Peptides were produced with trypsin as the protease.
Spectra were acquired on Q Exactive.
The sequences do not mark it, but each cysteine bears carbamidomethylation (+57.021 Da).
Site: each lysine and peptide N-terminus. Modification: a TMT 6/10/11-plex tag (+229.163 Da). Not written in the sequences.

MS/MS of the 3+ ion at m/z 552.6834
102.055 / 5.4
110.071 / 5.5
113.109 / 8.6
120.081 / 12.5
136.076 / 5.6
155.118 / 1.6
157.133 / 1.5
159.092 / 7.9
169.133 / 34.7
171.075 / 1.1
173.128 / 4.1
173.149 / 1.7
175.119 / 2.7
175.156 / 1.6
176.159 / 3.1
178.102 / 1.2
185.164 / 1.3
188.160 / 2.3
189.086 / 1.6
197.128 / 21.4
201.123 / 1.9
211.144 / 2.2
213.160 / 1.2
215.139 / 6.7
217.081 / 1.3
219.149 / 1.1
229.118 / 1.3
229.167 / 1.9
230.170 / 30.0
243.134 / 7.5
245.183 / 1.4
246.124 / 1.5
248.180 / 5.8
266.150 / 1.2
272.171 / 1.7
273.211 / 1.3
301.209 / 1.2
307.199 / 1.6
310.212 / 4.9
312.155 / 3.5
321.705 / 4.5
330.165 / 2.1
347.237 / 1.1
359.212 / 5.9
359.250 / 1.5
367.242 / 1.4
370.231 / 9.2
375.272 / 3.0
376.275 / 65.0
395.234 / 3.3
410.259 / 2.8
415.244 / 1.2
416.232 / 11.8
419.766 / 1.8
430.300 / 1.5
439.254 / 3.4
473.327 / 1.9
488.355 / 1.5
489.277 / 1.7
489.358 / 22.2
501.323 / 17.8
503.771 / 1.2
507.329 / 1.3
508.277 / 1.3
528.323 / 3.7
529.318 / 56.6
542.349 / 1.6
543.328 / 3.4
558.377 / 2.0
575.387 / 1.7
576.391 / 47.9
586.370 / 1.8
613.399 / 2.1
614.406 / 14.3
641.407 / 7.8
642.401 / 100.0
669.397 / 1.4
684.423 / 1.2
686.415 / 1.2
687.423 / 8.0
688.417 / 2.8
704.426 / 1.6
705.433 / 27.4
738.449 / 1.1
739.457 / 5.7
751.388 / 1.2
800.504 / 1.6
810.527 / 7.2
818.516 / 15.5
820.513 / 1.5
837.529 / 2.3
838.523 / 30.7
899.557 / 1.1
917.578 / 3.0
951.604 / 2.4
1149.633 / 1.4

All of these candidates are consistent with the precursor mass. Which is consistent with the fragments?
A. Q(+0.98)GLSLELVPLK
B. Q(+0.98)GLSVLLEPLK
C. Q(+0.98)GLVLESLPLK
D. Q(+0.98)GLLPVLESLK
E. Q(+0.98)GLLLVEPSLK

Q(+0.98)GLLPVLESLK, listed as D.

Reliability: 99%
Ion assignments: 376.275 y1, 489.358 y2, 245.183 y2^2, 576.391 y3, 705.433 y4, 818.516 y5, 917.578 y6, 359.212 b1, 416.232 b2, 529.318 b3, 642.401 b4, 739.457 b5, 838.523 b6, 951.604 b7, 359.250 y1-17, 558.377 y3-18, 687.423 y4-18, 800.504 y5-18, 820.513 b6-18, 501.323 a3, 614.406 a4, 810.527 a6, 169.133 internal-PV-28, 173.128 internal-SL-28, 185.164 internal-VL-28, 189.086 internal-ES-28, 197.128 internal-PV, 201.123 internal-SL, 211.144 internal-LP, 213.160 internal-VL, 215.139 internal-LE-28, 217.081 internal-ES, 243.134 internal-LE, 310.212 internal-LPV, 312.155 internal-LES-18, 330.165 internal-LES, 439.254 internal-PVLE, 102.055 imm(E), 230.170 intact tag